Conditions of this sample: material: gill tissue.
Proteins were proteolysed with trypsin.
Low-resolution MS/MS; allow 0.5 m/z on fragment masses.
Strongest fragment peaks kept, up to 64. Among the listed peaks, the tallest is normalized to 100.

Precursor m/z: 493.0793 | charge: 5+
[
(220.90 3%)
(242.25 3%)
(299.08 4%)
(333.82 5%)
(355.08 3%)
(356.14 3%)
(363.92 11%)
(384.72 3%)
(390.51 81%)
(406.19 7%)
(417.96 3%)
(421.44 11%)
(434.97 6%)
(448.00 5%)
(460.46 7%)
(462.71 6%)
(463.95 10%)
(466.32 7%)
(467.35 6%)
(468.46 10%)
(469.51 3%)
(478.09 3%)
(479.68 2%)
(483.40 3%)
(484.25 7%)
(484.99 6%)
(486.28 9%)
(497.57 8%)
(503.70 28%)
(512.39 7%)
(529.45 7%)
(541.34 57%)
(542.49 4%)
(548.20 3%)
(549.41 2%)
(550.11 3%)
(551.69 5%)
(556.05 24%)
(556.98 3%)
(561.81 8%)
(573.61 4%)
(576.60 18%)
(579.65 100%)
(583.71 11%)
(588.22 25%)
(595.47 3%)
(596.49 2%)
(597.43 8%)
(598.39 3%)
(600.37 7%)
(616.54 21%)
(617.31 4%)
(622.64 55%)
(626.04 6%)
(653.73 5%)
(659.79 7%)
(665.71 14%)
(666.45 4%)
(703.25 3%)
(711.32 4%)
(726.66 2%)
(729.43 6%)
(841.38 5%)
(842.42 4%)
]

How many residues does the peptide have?
The peptide has 21 residues.

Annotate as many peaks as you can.
579.65 (y15^3), 390.51 (y6^2), 541.34 (y14^3), 622.64 (y16^3), 576.60 (y10^2), 665.71 (y17^3), 421.44 (b7^2), 363.92 (b6^2), 468.46 (b4), 597.43 (b5), 529.45 (y4), 841.38 (b7), 666.45 (y5), 469.51 (b4 iso1), 242.25 (b2), 598.39 (b5 iso1)

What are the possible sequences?
LKILEEDLEKVGAEDIHQLLR
Confidence: firm

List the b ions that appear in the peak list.
b2, b4, b5, b6 and b7.

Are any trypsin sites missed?
2, on the C-terminal side of K2 and K10.